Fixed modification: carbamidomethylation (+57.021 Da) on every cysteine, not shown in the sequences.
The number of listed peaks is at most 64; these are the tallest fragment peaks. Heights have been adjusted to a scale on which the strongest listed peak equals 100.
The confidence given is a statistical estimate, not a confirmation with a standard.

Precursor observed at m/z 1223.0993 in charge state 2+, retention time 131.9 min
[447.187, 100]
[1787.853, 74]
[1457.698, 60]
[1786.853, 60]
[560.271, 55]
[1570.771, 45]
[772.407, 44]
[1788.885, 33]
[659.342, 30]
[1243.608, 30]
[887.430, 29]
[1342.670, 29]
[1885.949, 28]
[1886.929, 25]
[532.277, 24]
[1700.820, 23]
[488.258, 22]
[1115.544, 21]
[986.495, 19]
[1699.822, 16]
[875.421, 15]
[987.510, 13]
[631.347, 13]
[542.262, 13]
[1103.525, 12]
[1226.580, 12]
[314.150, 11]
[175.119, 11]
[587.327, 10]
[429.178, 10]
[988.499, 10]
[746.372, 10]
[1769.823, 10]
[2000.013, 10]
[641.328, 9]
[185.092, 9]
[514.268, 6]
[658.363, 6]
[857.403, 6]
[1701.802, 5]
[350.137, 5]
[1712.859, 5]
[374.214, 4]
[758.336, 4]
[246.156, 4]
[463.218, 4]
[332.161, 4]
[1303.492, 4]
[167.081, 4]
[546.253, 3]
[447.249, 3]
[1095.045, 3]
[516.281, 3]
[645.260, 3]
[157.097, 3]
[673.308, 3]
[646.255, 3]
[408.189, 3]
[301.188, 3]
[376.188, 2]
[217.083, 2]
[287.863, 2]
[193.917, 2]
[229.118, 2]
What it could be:
  PSFDIVSEIDVQEVDNAVNQAR - confident, 99%
Mods: none | Mass error: +0.9 ppm | Explained intensity: 84% | Backbone bonds with an ion: 20 of 21 | Protein match: Nucleotide-binding protein Bd0338 (Bd0338, Q6MQW5) | Species: Bdellovibrio bacteriovorus | Order taken from the database: P1-S2
Marked peaks:
157.10  a2
167.08  b2-H2O
175.12  y1
185.09  b2
217.08  internal SE
229.12  internal DI
246.16  y2
314.15  b3-H2O
332.16  b3
350.14  internal SFD
374.21  y3
376.19  internal FDI
429.18  b4-H2O
447.19  b4
463.22  internal SFDI
488.26  y4
532.28  a5
542.26  b5-H2O
560.27  b5
587.33  y5
631.35  a6
641.33  b6-H2O
658.36  y6
659.34  b6
746.37  b7
772.41  y7
857.40  b8-H2O
875.42  b8
887.43  y8
986.50  y9
988.50  b9
1103.53  b10
1115.54  y10
1226.58  y11-NH3
1243.61  y11
1342.67  y12
1457.70  y13
1570.77  y14
1699.82  y15
1700.82  y15 M+1
1769.82  b16-H2O
1786.85  y16
1787.85  y16 M+1

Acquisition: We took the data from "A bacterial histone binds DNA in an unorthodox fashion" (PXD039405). Sample conditions: organism: Bdellovibrio bacteriovorus; material: cells; extract: whole cell extract; method: Q Exactive, HCD, 120 min gradient. Enzyme used for proteolysis: trypsin. The experiment used HCD for fragmentation.